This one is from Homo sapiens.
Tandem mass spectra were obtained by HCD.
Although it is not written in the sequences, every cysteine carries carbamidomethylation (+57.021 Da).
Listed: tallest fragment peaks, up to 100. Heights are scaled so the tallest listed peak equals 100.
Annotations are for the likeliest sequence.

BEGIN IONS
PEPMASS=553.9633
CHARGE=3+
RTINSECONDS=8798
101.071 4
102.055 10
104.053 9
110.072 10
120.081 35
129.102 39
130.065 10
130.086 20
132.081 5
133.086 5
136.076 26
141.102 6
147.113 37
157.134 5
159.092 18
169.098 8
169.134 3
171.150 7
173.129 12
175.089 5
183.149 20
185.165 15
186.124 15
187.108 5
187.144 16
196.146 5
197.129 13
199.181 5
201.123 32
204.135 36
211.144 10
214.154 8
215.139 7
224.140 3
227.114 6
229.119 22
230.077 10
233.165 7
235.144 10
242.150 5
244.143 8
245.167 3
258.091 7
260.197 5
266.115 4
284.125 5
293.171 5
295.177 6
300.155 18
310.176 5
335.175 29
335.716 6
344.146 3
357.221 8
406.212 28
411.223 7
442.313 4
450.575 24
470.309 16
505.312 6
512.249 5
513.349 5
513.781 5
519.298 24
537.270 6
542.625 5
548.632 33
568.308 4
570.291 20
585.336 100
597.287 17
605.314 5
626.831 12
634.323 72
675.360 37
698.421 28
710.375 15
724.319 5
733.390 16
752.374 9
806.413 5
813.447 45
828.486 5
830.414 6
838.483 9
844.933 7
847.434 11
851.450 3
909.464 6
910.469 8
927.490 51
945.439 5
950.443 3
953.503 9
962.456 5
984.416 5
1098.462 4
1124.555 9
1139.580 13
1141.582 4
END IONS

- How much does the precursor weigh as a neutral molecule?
  By the relation M = (m/z − 1.00728) × 3, M is 1658.868 Da.

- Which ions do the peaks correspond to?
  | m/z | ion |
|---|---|
| 104.053 | Imm-M |
| 129.102 | y1-H2O |
| 130.086 | y1-NH3 |
| 147.113 | y1 |
| 186.124 | y2-H2O |
| 187.108 | y2-NH3 |
| 201.123 | internal LD-CO |
| 204.135 | y2 |
| 227.114 | b2-NH3 |
| 229.119 | internal LD |
| 230.077 | internal DN |
| 244.143 | b2 |
| 293.171 | b5^2+ |
| 300.155 | internal DLA |
| 335.175 | y3 |
| 344.146 | internal DID |
| 357.221 | b3 |
| 406.212 | y4 |
| 442.313 | a4 |
| 470.309 | b4 |
| 513.781 | b9^2+ |
| 519.298 | y5 |
| 568.308 | b5-NH3 |
| 585.336 | b5 |
| 634.323 | y6 |
| 698.421 | b6 |
| 733.390 | y7 |
| 813.447 | b7 |
| 830.414 | y8-NH3 |
| 847.434 | y8 |
| 910.469 | b8-NH3 |
| 927.490 | b8 |
| 945.439 | y9-NH3 |
| 962.456 | y9 |
| 1124.555 | b10-NH3 |
| 1141.582 | b10 |

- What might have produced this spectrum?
  SRILDIDNVDLAMGK
Est. probability: 99%